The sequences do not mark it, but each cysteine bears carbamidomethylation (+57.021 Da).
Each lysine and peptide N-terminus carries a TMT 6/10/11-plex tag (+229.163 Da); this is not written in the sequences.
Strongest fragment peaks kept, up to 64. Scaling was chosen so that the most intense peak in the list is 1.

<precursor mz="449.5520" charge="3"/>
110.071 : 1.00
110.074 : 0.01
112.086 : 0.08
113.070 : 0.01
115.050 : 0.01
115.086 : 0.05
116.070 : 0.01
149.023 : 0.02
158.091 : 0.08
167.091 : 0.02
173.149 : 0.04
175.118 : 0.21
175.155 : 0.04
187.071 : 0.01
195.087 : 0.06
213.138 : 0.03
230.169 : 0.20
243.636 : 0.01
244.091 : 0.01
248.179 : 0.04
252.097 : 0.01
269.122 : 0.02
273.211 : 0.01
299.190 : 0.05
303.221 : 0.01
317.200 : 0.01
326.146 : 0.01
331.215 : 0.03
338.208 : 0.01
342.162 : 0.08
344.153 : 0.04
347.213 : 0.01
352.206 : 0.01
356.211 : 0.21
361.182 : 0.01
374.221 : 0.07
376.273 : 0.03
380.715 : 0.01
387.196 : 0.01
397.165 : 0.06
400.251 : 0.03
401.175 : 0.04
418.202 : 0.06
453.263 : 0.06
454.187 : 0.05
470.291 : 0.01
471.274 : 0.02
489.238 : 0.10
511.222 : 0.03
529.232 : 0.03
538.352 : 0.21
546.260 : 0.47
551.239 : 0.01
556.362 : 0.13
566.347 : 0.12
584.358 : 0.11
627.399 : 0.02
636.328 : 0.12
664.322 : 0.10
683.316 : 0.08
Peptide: S(ph)GPLHGAGGER, 99%
Explained intensity: 75%; Bond coverage: 9 of 10; Protein: Cyclic nucleotide-binding domain-containing protein (CHLRE_12g540050v5, A0A2K3D6Y9)
Ions assigned: 175.118 is y1 +R, 361.182 is y3 +GE, 418.202 is y4 +G, 489.238 is y5 +A, 546.260 is y6 +G, 683.316 is y7 +H, 342.162 is y7++, 397.165 is b1 +S(ph), 454.187 is b2 +G, 551.239 is b3 +P, 664.322 is b4 +L, 158.091 is y1-NH3, 344.153 is y3-NH3, 401.175 is y4-NH3, 529.232 is y6-NH3, 356.211 is b2-H3PO4, 453.263 is b3-H3PO4, 566.347 is b4-H3PO4, 352.206 is b5-H3PO4++, 380.715 is b6-H3PO4++, 636.328 is a4, 115.050 is internal GG, 167.091 is internal HG-CO, 187.071 is internal GE, 195.087 is internal HG, 244.091 is internal GGE, 110.071 is imm. H, 112.086 is imm. R-NH3, 230.169 is cleaved tag

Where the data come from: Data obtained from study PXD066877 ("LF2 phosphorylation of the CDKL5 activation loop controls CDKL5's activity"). This sample is of Chlamydomonas reinhardtii origin. Sample details: method: TMT 6-plex, Q Exactive Plus. Digestion of the proteins employed trypsin. The fragments were produced by HCD.